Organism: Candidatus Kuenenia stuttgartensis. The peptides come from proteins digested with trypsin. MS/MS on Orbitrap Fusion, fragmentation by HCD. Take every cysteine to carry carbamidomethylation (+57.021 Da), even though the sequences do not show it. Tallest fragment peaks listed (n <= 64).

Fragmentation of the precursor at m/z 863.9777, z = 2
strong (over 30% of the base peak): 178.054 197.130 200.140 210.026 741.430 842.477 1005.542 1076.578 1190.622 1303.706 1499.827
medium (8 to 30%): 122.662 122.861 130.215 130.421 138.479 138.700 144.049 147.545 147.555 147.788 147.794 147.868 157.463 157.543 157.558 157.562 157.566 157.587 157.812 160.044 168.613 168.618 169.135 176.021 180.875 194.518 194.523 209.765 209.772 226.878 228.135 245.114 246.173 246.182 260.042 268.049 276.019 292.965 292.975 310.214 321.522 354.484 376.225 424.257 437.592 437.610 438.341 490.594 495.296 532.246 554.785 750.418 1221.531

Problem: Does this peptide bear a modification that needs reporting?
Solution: No reportable modification.

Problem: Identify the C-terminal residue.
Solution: Arginine, i.e. R.

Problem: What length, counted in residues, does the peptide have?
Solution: It contains 15 residues.

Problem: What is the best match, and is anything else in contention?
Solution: NIPVLNAYTPLENLR
Confidence: confident

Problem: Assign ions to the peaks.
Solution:
741.430 y6
842.477 y7
1005.542 y8
1076.578 y9
1190.622 y10
1303.706 y11
1499.827 y13
750.418 y13²⁺
228.135 b2
424.257 b4
200.140 a2
310.214 int. IPV
495.296 int. PVLNA

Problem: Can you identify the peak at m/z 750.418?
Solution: The peak at m/z 750.418 comes from y13²⁺, that is, the last 13 residues (PVLNAYTPLENLR), charge 2+.